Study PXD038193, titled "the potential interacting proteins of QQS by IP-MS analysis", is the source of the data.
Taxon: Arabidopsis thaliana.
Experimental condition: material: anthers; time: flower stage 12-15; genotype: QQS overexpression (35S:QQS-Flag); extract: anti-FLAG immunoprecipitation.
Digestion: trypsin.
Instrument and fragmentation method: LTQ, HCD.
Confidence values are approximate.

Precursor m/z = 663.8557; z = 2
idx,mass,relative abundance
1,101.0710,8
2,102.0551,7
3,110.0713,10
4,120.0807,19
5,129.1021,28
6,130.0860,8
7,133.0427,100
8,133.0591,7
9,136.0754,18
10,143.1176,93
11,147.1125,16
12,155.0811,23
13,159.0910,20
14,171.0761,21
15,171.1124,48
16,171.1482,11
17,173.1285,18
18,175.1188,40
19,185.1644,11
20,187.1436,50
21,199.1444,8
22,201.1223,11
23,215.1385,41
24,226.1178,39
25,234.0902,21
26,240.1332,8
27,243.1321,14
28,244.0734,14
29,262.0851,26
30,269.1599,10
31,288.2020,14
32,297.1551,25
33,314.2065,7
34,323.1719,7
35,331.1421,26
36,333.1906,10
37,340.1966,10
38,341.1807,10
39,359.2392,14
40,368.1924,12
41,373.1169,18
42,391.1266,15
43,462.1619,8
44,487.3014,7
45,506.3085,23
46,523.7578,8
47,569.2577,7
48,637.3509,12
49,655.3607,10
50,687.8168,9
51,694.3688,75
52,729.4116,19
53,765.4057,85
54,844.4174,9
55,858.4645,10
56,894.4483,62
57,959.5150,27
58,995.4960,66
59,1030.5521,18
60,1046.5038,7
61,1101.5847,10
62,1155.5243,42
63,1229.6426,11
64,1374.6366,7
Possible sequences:
* PGAAATEIELAQR (prob. 0.99)
Modifications: none | Backbone bonds with an ion: 8 of 12 | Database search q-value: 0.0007 | Species: Arabidopsis thaliana | Observed mass: 1325.697 Da | Termini: one end was not made by the enzyme
Assigned peaks: [(101.0710, "Q immonium"), (102.0551, "E immonium"), (155.0811, "b2"), (175.1188, "y1"), (226.1178, "b3"), (269.1599, "a4"), (297.1551, "b4"), (340.1966, "a5"), (368.1924, "b5"), (487.3014, "y4"), (858.4645, "y7"), (959.5150, "y8"), (1030.5521, "y9"), (1101.5847, "y10"), (1229.6426, "y12")]